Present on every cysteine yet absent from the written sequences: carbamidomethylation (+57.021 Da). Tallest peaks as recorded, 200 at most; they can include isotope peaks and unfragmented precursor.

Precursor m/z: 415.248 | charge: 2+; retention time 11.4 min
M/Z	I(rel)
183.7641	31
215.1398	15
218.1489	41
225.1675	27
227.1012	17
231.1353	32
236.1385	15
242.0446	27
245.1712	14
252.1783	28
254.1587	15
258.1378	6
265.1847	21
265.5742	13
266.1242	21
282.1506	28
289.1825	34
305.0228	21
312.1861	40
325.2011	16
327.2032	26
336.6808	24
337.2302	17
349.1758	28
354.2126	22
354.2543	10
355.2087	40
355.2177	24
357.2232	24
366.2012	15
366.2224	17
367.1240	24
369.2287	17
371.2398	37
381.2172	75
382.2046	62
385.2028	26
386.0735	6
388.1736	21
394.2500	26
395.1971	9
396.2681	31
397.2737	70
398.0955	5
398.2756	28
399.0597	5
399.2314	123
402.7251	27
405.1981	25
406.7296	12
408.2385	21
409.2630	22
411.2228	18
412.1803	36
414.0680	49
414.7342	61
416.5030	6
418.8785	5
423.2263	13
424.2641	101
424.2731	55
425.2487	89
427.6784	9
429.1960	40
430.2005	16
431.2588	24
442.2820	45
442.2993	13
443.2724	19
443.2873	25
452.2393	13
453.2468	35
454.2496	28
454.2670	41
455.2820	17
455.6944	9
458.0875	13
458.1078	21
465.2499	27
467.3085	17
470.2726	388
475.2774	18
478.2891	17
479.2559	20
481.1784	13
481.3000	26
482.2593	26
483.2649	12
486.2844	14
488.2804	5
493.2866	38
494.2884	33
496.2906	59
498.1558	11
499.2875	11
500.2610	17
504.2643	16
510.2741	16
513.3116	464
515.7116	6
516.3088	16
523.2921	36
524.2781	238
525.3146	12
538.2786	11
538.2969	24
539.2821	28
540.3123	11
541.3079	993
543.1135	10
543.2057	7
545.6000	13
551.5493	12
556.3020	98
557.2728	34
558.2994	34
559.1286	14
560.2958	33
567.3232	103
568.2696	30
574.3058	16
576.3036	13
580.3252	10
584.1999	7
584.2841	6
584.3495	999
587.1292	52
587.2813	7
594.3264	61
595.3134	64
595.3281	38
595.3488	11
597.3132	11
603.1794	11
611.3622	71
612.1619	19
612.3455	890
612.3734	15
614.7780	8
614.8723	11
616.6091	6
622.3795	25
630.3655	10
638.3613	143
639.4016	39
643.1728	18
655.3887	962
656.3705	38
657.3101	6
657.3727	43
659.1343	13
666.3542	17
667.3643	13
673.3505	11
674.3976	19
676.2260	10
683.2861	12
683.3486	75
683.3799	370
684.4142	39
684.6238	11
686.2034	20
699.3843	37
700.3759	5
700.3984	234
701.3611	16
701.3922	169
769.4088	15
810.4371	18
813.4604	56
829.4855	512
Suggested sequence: RLEAAAAK [0.98]
Matched intensity: 63% | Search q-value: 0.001 | Protein match: Pyrimidine monooxygenase RutA (rutA, B8H1Q4) | Position in protein: 222-229 | Taxon: Caulobacter vibrioides | Measured neutral mass: 828.481 Da | Order taken from the database: R1-L2
Fragment matches: a6 = 584.35; b5 = 541.31; y7-H2O = 655.39; b6 = 612.35; prec = 829.49; a5 = 513.31; b4 = 470.27; b7 = 683.38; b5-NH3 = 524.28; b3 = 399.23; b3-H2O = 381.22; b6-NH3 = 595.31; b3-NH3 = 382.20; b6-H2O = 594.33; y2 = 218.15; b6-H2O+i = 595.33; y7-NH3 = 656.37; a3 = 371.24; b5-H2O = 523.29; b4-NH3 = 453.25; y3 = 289.18; y6 = 560.30; b2-H2O = 252.18; int. LEAA = 385.20; y5 = 431.26; b7-NH3 = 666.35; prec-NH3²⁺ = 406.73

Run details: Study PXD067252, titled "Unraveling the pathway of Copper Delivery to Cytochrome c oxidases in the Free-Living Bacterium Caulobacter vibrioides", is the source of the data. Species of origin: Caulobacter vibrioides NA1000. Sample conditions: strain: NA1000; material: whole cells. Digestion was done with trypsin. The peptides were measured on timsTOF Pro.